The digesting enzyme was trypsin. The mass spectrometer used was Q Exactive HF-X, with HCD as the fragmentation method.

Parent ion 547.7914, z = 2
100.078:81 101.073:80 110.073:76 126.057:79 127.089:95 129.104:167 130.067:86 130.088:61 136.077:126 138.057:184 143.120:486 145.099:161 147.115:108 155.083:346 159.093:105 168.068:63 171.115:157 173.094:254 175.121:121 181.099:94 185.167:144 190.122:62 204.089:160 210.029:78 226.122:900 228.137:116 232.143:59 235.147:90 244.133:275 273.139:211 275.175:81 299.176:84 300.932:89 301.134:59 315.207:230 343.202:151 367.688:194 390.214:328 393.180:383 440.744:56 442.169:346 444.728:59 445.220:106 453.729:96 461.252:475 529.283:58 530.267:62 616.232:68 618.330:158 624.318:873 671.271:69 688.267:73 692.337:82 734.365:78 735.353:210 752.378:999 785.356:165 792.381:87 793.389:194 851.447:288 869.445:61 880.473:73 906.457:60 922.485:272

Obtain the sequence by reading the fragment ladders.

Neutral mass 1093.568 Da (precursor m/z 547.7914, 2+).

y ladder as read from the C-terminus, with water plus a proton (19.018) as the base:
y1 175.121: +156.103 = R
y2 232.143: +57.022 = G
y4 390.214: +158.071 = a gap that could be A + S, or G + T
y5 461.252: +71.038 = A
y6 624.318: +163.066 = Y
y7 752.378: +128.060 = Q
y8 851.447: +99.069 = V
y9 922.485: +71.038 = A
What remains between the final y ion and the whole peptide (MH+)? 172.09 = a gap that could be A + T

In the b series, reading runs from the N-terminus and begins at a proton (1.007):
b2 173.094: +172.087 = a gap that could be A + T
b3 244.133: +71.039 = A
b4 343.202: +99.069 = V

These steps get as far as [172.087]AVQYA[158.071]GR, leaving the gaps open.

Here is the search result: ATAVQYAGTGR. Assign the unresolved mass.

The gap of 172.087 is AT, calculated 172.085.
The gap of 158.071 is GT, calculated 158.069.
Peptide mass: 1093.552 Da (calculated).

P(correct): 99%
Assignments:
101.073,imm. Q
136.077,imm. Y
143.120,int(AV-CO)
145.099,a2
155.083,b2-H2O
171.115,int(AV)
173.094,b2
175.121,y1
226.122,b3-H2O
228.137,int(VQ)
232.143,y2
244.133,b3
299.176,int(AVQ)
315.207,a4
343.202,b4
367.688,y7-H2O^2
390.214,y4
393.180,int(YAGT)
461.252,y5
624.318,y6
734.365,y7-H2O
735.353,y7-NH3
752.378,y7
851.447,y8
922.485,y9